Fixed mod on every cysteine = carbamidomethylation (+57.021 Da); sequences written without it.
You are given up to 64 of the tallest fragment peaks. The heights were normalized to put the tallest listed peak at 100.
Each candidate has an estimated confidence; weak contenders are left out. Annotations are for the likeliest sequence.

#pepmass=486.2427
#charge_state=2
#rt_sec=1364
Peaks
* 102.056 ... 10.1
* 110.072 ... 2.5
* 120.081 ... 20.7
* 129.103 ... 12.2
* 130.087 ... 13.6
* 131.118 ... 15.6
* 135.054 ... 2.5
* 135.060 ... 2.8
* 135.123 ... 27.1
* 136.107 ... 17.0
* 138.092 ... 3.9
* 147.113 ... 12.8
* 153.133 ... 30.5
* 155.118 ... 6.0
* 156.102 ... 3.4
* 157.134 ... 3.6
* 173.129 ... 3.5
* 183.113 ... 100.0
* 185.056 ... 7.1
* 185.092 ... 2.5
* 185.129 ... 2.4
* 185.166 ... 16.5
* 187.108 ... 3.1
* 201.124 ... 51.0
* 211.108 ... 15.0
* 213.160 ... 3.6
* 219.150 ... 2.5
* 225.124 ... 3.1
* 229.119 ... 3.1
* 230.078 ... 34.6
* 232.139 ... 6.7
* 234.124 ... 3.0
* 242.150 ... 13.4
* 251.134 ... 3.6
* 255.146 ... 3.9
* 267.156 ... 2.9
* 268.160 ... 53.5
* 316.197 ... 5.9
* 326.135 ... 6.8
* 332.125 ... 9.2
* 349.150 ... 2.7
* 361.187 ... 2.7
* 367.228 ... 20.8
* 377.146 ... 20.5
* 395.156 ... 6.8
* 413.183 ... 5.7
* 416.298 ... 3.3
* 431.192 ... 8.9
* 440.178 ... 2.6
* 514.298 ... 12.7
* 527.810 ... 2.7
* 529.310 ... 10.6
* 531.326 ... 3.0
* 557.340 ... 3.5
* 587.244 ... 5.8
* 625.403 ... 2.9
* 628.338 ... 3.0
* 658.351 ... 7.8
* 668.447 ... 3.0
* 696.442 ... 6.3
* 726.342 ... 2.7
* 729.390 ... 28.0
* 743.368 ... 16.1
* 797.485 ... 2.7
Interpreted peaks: 153.13 y1 +K(+6); 268.16 y2 +D; 367.23 y3 +V; 514.30 y4 +F; 628.34 y5 +N; 743.37 y6 +D; 229.12 b2 +EV; 135.12 y1-H2O; 136.11 y1-NH3; 251.13 y2-NH3; 726.34 y6-NH3; 211.11 b2-H2O; 326.14 b3-H2O; 440.18 b4-H2O; 587.24 b5-H2O; 102.06 a1; 201.12 a2; 361.19 NFV internal; 377.15 DNF internal; 120.08 F immonium
Candidate peptides:
#1 EVDNFVDK(+6), 0.99
Error: +0.6 ppm | Intensity explained: 45% | Bonds covered: 6 of 7 | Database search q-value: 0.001 | Source protein: Coatomer subunit delta (Arcn1, Q5XJY5) | Residues: 234-241 | Organism: Mus musculus | Observed mass: 970.471 Da | Residues whose order the peaks leave open: E1-V2

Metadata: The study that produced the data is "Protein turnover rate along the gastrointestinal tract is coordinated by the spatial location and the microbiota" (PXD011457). The sample originates from Mus musculus. Recorded for this sample: treatment: germ-free. Cleaved with trypsin. The spectra were recorded with HCD fragmentation.